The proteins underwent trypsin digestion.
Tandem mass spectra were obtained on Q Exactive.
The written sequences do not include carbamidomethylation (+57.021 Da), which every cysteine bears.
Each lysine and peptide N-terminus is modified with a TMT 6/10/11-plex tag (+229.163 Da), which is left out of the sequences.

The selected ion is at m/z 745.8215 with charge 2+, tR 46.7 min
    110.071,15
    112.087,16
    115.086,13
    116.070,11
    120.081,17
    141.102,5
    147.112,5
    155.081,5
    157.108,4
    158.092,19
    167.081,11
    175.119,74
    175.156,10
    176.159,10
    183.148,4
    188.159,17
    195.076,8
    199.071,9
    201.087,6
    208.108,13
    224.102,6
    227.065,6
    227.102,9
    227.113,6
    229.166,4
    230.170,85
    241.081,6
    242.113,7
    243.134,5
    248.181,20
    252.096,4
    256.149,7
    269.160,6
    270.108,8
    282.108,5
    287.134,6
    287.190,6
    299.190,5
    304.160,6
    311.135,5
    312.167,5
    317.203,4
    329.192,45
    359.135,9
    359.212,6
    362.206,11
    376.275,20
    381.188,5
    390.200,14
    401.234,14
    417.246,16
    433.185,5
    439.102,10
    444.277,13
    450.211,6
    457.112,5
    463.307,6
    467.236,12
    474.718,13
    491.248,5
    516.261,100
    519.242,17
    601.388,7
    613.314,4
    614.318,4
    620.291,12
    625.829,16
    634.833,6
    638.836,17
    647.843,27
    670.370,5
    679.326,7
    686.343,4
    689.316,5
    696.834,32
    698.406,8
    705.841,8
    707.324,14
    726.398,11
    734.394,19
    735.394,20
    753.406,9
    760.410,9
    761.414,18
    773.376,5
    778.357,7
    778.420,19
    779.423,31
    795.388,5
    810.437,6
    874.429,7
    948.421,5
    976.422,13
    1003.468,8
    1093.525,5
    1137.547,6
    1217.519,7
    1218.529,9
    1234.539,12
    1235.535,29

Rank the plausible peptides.
CETSAS[+79.9663]ELER
Probability: 0.99

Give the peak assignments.
intact tag at 230.170; y1 at 175.119; parent-H3PO4^2 at 696.834; y1-NH3 at 158.092; b2 at 519.242; y3 at 417.246; immonium R-NH3 at 112.087; b4 at 707.324; b1 at 390.200; b7-H3PO4 at 976.422; b3 at 620.291; a1 at 362.206; y9-H3PO4 at 1003.468; a4 at 679.326; y8-H3PO4 at 874.429; b5 at 778.357; y2-NH3 at 287.134; y2 at 304.160; b4-H2O at 689.316; a2 at 491.248; y7-H3PO4 at 773.376; y6-H3PO4 at 686.343; y1-H2O at 157.108

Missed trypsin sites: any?
No missed sites.

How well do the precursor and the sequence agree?
Theory gives m/z 745.8234; the error is then -2.6 ppm.

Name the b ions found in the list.
b1, b2, b3, b4 and b5.

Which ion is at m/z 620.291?
You are looking at b3 at m/z 620.291, which corresponds to the first 3 residues (CET), charge 1+.